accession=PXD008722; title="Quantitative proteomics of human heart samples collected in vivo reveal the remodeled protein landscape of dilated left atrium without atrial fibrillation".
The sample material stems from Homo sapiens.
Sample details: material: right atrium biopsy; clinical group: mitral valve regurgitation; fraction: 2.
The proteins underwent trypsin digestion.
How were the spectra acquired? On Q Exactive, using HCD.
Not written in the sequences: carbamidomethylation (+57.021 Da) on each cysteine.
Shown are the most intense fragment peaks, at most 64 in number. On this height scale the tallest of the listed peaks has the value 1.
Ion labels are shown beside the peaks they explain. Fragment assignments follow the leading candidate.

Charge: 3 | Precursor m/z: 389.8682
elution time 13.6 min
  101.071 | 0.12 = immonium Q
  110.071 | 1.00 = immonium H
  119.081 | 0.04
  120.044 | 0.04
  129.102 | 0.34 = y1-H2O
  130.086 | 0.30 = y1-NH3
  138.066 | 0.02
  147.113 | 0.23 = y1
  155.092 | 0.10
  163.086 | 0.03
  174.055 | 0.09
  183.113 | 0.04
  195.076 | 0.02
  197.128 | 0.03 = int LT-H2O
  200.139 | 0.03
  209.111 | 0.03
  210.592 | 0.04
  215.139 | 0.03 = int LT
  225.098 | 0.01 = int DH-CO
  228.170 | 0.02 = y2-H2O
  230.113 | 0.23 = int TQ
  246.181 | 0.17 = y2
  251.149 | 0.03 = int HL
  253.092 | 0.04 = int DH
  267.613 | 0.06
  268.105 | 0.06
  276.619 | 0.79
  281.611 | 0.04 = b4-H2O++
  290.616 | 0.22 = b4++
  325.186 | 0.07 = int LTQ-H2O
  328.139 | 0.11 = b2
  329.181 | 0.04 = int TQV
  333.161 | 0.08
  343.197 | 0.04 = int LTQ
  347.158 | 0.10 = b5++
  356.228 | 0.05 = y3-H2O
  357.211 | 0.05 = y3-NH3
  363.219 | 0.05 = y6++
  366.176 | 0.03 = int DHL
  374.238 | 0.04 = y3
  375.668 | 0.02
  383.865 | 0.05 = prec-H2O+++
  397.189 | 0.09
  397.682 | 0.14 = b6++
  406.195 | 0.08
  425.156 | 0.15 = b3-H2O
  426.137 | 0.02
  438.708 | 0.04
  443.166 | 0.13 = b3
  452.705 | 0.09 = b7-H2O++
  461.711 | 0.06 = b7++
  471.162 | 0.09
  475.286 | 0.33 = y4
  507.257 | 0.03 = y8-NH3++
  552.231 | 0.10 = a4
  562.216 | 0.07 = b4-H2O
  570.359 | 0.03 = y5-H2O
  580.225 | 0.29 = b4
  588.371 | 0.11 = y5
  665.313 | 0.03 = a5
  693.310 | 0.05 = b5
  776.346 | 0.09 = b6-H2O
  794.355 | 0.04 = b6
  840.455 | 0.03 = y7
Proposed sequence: HW(kyn)DHLTQVK
Match probability: 0.90
Other contenders: n/a
Modified residues: oxidation to kynurenine on W2
Molecular formula: C52H78N16O15
Calculated monoisotopic mass: 1166.5833 Da
Precursor error: -0.4 ppm
Explained intensity: 74%
Organism: Homo sapiens